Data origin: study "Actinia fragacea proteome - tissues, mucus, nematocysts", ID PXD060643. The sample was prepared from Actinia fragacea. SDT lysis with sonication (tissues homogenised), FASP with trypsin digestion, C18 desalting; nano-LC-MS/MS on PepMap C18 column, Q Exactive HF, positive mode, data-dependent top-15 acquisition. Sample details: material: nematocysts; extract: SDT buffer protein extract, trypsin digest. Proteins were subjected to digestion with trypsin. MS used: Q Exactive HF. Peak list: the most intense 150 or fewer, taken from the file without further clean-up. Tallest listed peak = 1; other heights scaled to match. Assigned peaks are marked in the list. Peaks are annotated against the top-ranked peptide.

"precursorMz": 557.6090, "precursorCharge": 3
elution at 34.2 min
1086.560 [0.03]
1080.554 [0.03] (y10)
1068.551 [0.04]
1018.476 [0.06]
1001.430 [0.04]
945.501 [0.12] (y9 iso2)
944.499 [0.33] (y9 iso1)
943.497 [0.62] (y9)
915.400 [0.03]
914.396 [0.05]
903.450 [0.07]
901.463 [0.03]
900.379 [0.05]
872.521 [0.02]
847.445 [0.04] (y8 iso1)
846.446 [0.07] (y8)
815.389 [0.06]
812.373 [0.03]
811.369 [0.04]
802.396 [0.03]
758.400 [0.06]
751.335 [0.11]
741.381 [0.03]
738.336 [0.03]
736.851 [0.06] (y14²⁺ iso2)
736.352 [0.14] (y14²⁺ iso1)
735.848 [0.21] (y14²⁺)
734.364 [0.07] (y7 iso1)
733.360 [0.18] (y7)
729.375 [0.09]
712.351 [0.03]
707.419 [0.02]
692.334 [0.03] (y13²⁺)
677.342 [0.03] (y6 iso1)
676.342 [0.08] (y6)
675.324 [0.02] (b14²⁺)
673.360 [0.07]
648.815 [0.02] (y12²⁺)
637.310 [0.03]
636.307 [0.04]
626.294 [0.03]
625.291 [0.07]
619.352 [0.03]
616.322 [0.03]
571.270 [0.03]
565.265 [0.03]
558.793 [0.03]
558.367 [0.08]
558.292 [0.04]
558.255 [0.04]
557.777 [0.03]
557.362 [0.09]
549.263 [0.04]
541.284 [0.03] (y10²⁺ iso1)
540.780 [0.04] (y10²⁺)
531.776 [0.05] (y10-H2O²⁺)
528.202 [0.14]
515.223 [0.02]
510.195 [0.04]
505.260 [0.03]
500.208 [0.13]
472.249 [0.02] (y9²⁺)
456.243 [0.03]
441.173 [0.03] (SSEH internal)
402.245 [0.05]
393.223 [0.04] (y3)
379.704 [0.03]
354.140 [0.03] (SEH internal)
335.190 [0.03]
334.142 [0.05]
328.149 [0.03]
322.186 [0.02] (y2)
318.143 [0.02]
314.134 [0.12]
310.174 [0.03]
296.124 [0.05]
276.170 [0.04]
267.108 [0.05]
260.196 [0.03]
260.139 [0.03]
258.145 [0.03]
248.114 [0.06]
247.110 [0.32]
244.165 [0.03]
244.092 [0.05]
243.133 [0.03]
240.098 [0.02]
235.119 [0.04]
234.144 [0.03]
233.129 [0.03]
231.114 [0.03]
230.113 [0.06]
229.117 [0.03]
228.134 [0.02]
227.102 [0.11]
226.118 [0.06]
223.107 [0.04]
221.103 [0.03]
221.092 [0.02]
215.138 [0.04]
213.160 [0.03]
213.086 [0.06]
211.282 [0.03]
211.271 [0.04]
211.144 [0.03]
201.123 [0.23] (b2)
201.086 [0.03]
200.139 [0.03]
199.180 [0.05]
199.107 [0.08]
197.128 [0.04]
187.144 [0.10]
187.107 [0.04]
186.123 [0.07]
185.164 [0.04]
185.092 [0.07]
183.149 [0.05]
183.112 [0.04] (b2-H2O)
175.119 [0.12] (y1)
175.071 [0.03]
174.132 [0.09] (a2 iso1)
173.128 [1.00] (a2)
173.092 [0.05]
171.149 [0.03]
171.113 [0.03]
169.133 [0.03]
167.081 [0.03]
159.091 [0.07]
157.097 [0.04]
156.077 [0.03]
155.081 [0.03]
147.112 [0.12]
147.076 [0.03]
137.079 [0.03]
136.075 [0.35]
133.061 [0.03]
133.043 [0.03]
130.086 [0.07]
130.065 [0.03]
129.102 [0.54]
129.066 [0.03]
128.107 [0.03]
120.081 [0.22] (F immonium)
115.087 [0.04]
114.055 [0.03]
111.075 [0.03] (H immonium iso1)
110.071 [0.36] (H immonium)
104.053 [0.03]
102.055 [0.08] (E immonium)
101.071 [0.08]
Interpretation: SLSSSEHPLGPGEAFR
How sure: firm, 99%
Not ruled out: none
Molecular formula: C72H111N21O25
Calculated monoisotopic mass: 1669.8060 Da
Precursor mass error: -0.5 ppm
Cleavages seen: 11 of 15
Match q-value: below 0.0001
Order taken from the database: S1-L2, S5-E6, P11-E13